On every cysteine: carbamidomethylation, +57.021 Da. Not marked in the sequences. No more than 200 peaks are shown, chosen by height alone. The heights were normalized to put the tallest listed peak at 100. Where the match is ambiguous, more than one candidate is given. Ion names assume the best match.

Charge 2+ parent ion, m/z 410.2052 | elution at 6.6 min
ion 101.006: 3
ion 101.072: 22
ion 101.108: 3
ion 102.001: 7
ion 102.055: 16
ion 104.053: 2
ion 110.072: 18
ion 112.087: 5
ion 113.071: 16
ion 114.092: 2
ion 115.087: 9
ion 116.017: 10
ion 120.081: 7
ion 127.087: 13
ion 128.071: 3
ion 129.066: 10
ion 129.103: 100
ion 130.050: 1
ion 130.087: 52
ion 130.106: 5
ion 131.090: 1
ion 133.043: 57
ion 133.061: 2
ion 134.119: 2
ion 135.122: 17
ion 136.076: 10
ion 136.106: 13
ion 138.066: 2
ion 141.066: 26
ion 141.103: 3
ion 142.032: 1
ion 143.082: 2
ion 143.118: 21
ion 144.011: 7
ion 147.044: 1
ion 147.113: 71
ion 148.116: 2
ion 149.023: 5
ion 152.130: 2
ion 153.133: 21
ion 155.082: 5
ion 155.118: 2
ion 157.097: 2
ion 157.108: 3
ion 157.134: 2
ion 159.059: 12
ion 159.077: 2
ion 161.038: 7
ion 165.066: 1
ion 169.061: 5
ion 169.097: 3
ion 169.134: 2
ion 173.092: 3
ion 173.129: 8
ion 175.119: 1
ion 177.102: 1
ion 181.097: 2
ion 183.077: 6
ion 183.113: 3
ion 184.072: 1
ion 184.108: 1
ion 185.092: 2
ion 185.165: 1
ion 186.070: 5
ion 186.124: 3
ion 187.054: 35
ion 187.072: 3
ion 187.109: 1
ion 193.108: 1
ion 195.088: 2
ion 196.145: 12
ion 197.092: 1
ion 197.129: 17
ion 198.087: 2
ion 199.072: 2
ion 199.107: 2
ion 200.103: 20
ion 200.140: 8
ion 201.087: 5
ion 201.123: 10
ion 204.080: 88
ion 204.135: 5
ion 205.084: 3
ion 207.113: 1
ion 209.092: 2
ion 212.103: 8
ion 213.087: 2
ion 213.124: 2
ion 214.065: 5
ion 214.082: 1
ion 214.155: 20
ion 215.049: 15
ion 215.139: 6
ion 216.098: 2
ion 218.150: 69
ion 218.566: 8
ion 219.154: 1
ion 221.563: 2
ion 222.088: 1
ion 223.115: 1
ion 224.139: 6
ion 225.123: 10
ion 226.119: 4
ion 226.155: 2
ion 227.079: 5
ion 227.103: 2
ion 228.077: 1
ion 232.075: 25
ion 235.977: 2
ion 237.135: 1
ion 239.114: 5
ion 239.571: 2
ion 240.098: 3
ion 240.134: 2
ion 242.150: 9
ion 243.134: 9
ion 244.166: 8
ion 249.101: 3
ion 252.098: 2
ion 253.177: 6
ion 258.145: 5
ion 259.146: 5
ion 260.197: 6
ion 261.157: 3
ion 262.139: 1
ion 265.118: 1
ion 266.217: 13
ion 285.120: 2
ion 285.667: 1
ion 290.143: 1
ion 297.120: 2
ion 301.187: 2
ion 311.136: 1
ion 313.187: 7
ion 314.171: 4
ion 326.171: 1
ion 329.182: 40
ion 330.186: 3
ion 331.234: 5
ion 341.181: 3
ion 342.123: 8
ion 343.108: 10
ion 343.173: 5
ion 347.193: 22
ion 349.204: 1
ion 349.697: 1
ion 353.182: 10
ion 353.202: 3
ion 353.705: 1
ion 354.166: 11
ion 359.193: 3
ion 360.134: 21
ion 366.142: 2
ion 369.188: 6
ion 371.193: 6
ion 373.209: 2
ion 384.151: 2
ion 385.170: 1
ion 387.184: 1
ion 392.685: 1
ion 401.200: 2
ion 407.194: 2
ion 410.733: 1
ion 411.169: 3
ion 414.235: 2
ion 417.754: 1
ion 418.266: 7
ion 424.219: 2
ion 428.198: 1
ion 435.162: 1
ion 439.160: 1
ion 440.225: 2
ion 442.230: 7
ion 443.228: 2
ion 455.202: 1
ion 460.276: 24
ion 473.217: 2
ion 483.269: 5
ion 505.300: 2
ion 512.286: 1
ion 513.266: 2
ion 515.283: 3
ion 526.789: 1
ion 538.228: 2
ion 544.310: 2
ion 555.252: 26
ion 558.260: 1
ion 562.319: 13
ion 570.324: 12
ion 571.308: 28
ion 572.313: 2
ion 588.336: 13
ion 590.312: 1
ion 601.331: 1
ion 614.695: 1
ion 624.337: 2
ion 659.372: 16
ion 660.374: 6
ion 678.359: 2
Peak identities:
m/z 147.113: y1 +K
m/z 218.150: y2 +A
m/z 347.193: y3 +E
m/z 460.276: y4 +I
m/z 588.336: y5 +Q
m/z 659.372: y6 +A
m/z 232.075: b2 +CA
m/z 360.134: b3 +Q
m/z 473.217: b4 +I
m/z 129.103: y1-H2O
m/z 130.087: y1-NH3
m/z 200.140: y2-H2O
m/z 201.123: y2-NH3
m/z 329.182: y3-H2O
m/z 570.324: y5-H2O
m/z 571.308: y5-NH3
m/z 285.667: y5-H2O²⁺
m/z 214.065: b2-H2O
m/z 342.123: b3-H2O
m/z 343.108: b3-NH3
m/z 133.043: a1
m/z 204.080: a2
m/z 401.200: precursor-H2O²⁺
m/z 173.092: internal EA-CO
m/z 183.077: internal EA-H2O
m/z 200.103: internal AQ
m/z 201.087: internal EA
m/z 214.155: internal QI-CO
m/z 215.139: internal IE-CO
m/z 225.123: internal IE-H2O
m/z 242.150: internal QI
m/z 243.134: internal IE
m/z 313.187: internal AQI
m/z 314.171: internal IEA
m/z 353.182: internal QIE-H2O
m/z 371.193: internal QIE
m/z 442.230: internal AQIE
m/z 101.072: imm(Q)
m/z 101.108: imm(K)
m/z 102.055: imm(E)
m/z 130.106: y1-H2O 13C
m/z 131.090: y1-NH3 13C
m/z 148.116: y1 13C
m/z 205.084: a2 13C
m/z 219.154: y2 13C
m/z 330.186: y3-H2O 13C
m/z 572.313: y5-NH3 13C
m/z 660.374: y6 13C
Best hit: CAQIEAK
ID confidence: almost certain
Modified residues: only the fixed ones
Formula: C33H58N10O12S
Calculated monoisotopic mass: 818.3956 Da
Bond coverage: 6 of 6
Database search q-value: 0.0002
Taxon: Mus musculus
Neutral mass: 818.396 Da
Residues the ladder does not order: none

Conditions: Species: Mus musculus. The study measures protein turnover and expression of intestinal epithelial cell proteins in mice by in vivo stable isotope labelling over time. Five intestinal segments are compared, and germ-free mice are compared with conventionally raised mice. Recorded for this sample: treatment: germ-free. Protease for the digest: trypsin. Fragmentation technique: HCD.